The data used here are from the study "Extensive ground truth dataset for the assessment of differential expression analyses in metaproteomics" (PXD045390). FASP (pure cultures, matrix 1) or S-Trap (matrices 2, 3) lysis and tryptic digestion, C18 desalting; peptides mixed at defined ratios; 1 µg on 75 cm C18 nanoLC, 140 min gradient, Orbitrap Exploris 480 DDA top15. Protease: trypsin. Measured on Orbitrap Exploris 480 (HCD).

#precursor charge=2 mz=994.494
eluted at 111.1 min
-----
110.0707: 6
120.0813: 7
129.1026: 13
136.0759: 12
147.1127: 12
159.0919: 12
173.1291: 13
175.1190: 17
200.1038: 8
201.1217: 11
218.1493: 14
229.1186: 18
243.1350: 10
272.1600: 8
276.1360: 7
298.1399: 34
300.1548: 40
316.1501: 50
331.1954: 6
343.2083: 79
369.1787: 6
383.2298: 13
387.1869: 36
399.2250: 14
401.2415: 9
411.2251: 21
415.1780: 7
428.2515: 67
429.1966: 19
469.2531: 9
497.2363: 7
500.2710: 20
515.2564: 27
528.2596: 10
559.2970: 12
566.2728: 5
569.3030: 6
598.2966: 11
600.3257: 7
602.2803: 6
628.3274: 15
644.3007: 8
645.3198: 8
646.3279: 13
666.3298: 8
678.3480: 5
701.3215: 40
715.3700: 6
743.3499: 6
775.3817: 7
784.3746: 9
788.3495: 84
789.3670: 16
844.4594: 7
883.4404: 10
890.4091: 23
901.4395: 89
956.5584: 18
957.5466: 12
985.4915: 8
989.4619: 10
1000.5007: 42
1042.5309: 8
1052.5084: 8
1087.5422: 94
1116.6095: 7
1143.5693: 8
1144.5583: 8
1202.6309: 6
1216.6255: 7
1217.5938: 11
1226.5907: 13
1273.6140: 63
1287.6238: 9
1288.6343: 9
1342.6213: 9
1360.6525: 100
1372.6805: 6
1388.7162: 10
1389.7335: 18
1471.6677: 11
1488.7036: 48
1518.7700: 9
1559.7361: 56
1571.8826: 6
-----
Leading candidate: IDSIAQSWSVLSGEGDPAR
ID confidence: 0.99
Stretches of unproven order: I1-D2, G15-D16, P17-A18
Fragment ions: y1 at 175.1190, y3 at 343.2083, y5 at 515.2564, y6 at 644.3007, y7 at 701.3215, y8 at 788.3495, y10 at 1000.5007, y12 at 1273.6140, y13 at 1360.6525, y14 at 1488.7036, y15 at 1559.7361, b2 at 229.1186, b3 at 316.1501, b5 at 500.2710, b6 at 628.3274, b8 at 901.4395, b10 at 1087.5422, y14-NH3 at 1471.6677, b3-H2O at 298.1399, b4-H2O at 411.2251, a2 at 201.1217, parent-H2O^2 at 985.4915, int AQ at 200.1038, int SIA at 272.1600, int DSIA at 387.1869, imm W at 159.0919
Likely interfering peptide: AIDVIDETGAAQM[+15.9949]LLPPSK (2+, m/z 993.02): y1 at 147.1127, b3 at 300.1548, y3 at 331.1954, b4 at 399.2250, y4 at 428.2515